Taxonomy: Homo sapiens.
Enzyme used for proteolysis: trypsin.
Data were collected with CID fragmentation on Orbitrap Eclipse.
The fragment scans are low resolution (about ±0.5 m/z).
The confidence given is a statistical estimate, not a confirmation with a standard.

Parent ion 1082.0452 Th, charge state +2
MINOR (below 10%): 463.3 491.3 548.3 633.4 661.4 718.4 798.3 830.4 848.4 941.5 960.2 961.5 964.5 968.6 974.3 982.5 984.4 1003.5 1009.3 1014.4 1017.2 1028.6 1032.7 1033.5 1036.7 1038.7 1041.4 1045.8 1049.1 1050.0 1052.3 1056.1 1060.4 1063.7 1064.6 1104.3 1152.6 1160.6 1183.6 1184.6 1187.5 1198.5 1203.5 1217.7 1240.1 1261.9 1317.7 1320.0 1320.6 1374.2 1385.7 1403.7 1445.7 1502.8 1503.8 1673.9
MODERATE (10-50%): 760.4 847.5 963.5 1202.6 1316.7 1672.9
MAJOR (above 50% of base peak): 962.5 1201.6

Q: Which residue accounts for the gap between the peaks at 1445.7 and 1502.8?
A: The residue mass of glycine (G) is 57.0, which matches the gap of 57.1.

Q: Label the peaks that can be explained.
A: 1201.6 = y11, 962.5 = b6, 847.5 = y7 or b5, 1202.6 = y11 isotope, 1316.7 = b10 or y12, 1672.9 = y16, 760.4 = y6, 963.5 = b6 isotope, 1502.8 = y14, 661.4 = b3, 491.3 = b1, 1003.5 = y9, 1403.7 = b11, 1183.6 = y11-H2O, 548.3 = b2, 1385.7 = b11-H2O, 1673.9 = y16 isotope, 1503.8 = y14 isotope, 1160.6 = b8, 718.4 = b4, 1217.7 = b9, 830.4 = y7-NH3, 1445.7 = y13, 633.4 = a3

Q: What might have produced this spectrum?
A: (+304.21)-WGLGEDPTGVSPSLQC(+57.02)R
Confidence: 0.99

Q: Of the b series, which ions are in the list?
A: b1, b2, b3, b4, b6, b8, b9 and b11.

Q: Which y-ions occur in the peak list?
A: y6, y9, y11, y13, y14 and y16.